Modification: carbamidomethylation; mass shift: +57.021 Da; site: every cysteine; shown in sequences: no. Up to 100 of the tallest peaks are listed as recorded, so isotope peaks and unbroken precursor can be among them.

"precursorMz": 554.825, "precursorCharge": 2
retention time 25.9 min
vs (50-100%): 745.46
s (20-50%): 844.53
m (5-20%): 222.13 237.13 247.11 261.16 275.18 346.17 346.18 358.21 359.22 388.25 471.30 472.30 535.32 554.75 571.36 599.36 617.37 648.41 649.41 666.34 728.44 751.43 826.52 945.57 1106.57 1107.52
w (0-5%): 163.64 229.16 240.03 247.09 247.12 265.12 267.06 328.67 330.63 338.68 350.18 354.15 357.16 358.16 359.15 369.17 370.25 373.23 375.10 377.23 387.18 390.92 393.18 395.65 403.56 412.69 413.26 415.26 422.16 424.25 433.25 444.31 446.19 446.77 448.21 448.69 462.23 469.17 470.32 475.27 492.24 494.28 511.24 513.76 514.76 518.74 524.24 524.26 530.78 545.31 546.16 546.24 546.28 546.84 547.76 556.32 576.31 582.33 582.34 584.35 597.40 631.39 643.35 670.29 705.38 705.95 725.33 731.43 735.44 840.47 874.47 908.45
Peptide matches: {"YTVPLFLQK": "high"}
Mods: none
Theoretical neutral mass: 1107.6328 Da
Share of listed intensity explained: 42%
Cleavages seen: 7 of 8
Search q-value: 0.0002
From protein: arginine--tRNA ligase (PBANKA_1434200, A0A509B0I1)
Location: 304-312
Organism: Plasmodium berghei
Residues the ladder does not order: Q8-K9
Fragment annotation: 745.46 = y6, 844.53 = y7, 358.21 = internal-PLF, 535.32 = y4, 599.36 = internal-PLFLQ, 247.11 = b2-H2O, 728.44 = y6-NH3, 388.25 = y3, 648.41 = y5, 471.30 = internal-PLFL, 649.41 = y5 M+1, 346.18 = b3-H2O, 945.57 = y8, 275.18 = y2, 265.12 = b2, 373.23 = y6 2+, 631.39 = y5-NH3, 370.25 = y3-H2O

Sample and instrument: Digest: trypsin. Instrument of acquisition: timsTOF Pro.